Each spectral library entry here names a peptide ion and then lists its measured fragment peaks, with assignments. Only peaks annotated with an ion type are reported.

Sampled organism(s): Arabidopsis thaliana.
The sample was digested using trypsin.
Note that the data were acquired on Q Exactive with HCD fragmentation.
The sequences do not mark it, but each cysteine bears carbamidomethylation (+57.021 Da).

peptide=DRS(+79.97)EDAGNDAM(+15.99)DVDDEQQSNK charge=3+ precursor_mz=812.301
261.1562 7 y2
263.0698 10 internal M(+15.99)D
272.1353 5 b2
334.1067 9 internal DAM(+15.99)
348.1875 26 y3
362.1383 5 internal M(+15.99)DV
449.1358 6 internal DAM(+15.99)D
459.2196 5 y4-NH3
470.2000 5 b4-H3PO4
476.2451 13 y4
507.1998 4 b10-H3PO4++
507.7032 5 b10-H3PO4++ isotope
520.6688 28 b9++
556.1873 12 b10++
580.7197 6 b11-H3PO4++
604.3049 9 y5
638.2341 8 b12-H3PO4++
656.2632 6 b6-H3PO4
662.7689 10 y11++
678.2144 5 b12-H2O++
678.7097 5 b12-NH3++
683.2027 16 b5
687.2188 29 b12++
733.3459 13 y6
736.7530 5 b13++
754.2397 21 b6
779.6500 22 precursor-H3PO4+++
790.9688 14 precursor-CH4SO+++
794.2679 6 b14++
806.6327 15 precursor-NH3+++
827.3242 6 b8-H3PO4
848.3732 22 y7
925.3027 19 b8
942.3485 7 b9-H3PO4
945.3919 5 y8-H2O
963.4005 100 y8
1013.3914 6 b10-H3PO4
1040.3302 26 b9
1062.4700 15 y9
1111.3704 27 b10
1160.4736 5 y10-NH3
1177.4971 35 y10
1258.4055 6 b11
1324.5337 17 y11
1373.4249 11 b12
1472.5021 5 b13
Match confidence: almost certain, 99%

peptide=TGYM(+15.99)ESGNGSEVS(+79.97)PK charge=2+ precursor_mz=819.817
244.1657 13 y2
294.1447 6 a3
322.1399 19 b3
411.1645 12 y3
412.2536 5 y4-H3PO4
469.1752 17 b4
598.2175 11 b5
685.2487 5 b6
685.3484 5 y7-H3PO4
770.8308 87 precursor-H3PO4++
771.3297 100 precursor-H3PO4++ isotope
783.3256 11 y7
811.3074 20 precursor-NH3++
1153.4402 11 y11-NH3
Match confidence: highly likely, 90%

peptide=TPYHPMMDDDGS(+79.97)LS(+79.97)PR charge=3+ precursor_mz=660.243
171.1129 24 a2
175.1191 22 y1
272.1718 100 y2
301.1296 22 internal YH
339.6525 24 y6-H3PO4++
341.1917 22 y3-H3PO4
364.1652 18 b6++
398.1823 19 internal PYH
429.6860 16 b7++
439.1702 25 y3
454.2780 18 y4-H3PO4
487.1998 25 b8++
499.2294 50 b4
544.7134 22 b9++
552.2545 16 y4
602.2253 30 b10++
621.2760 18 y5-H3PO4
627.5817 84 precursor-H3PO4+++
654.2369 27 precursor-H2O+++
665.2505 15 b12-H3PO4++
678.2944 49 y6-H3PO4
691.7585 18 y12-H3PO4++
727.3233 36 b6
776.2786 18 y6
793.3264 22 y7-H3PO4
858.3666 19 b7
890.3458 31 y15-H3PO4++
973.3904 16 b8
1006.3355 18 y8
1023.3755 26 y9-H3PO4
Match confidence: almost certain, 99%

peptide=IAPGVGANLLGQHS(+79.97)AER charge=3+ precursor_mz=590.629
157.1337 9 a2
175.1190 5 y1
185.1285 7 b2
254.1496 4 internal PGV
340.1315 2 y5++
356.1938 2 internal GANL
432.6720 2 y7++
496.2527 2 internal PGVGAN
529.2543 100 y15+++
552.9357 4 y16+++
581.2806 4 y5-H3PO4
602.7803 2 y10++
617.8183 7 y12-H3PO4++
638.2922 2 y11++
666.8066 12 y12++
695.8652 4 y14-H3PO4++
716.3431 5 y13++
744.3892 14 y15-H3PO4++
744.8570 7 y14++
745.3578 8 y14++ isotope
766.3600 6 y7-H3PO4
793.3779 15 y15++
864.3349 5 y7
879.4465 3 y8-H3PO4
977.4176 2 y8
Match confidence: almost certain, 99%

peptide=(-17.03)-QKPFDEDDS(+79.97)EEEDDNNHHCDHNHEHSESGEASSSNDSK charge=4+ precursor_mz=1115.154
360.1557 3 internal PFD
484.2570 4 b4
599.2826 10 b5
637.2806 3 y6
711.2932 6 y14++
724.3138 4 y7
795.3520 4 y8
843.3532 5 b7
906.0209 5 y24+++
944.3610 5 y25+++
958.3785 7 b8
969.8956 8 y18++
981.4124 3 y10
1055.3796 9 y36++++
1055.6233 20 y36++++ isotope
1055.8707 20 y36++++ 2nd isotope
1068.4454 5 y11
1090.6671 41 precursor-H3PO4++++
1090.9132 80 precursor-H3PO4++++ isotope
1091.1616 100 precursor-H3PO4++++ 2nd isotope
1107.4171 5 y20++
1110.6591 14 precursor-H2O++++
1110.9038 39 precursor-NH3++++
1111.1525 49 precursor-NH3++++ isotope
1130.7321 3 b27+++
1167.4147 5 y30+++
1175.9552 4 y21++
1197.4939 3 y12
1205.7557 4 y31+++
1211.4259 5 b20-H3PO4++
1284.5189 6 y13
1287.1191 2 y33+++
1405.5132 3 b23-H3PO4++
1421.5797 4 y14
Match confidence: almost certain, 99%

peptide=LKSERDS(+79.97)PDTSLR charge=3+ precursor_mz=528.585
158.0927 1 y1-NH3
175.1189 5 y1
225.1601 2 b2-NH3
242.1862 11 b2
288.2030 1 y2
329.2180 1 b3
344.6844 7 y6++
365.1982 3 b6++
375.2340 2 y3
399.7086 11 b7-H3PO4++
448.6974 4 b7++
476.2824 14 y4
488.2092 3 internal SERD
490.8902 18 y12+++
495.9263 24 precursor-H3PO4+++
514.7617 2 y9-H3PO4++
522.5815 12 precursor-H2O+++
554.7354 4 b9++
563.7464 2 y9++
579.2804 2 y10-H3PO4++
591.3075 2 y5
619.2635 2 y10-H2O++
622.7965 47 y11-H3PO4++
628.2668 3 y10++
662.7795 9 y11-H2O++
671.7849 100 y11++
686.8444 17 y12-H3PO4++
688.3623 24 y6
726.8308 3 y12-H2O++
727.3217 3 y12-NH3++
735.8328 15 y12++
757.3832 2 y7-H3PO4
798.4115 3 b7-H3PO4
855.3618 2 y7
Match confidence: almost certain, 99%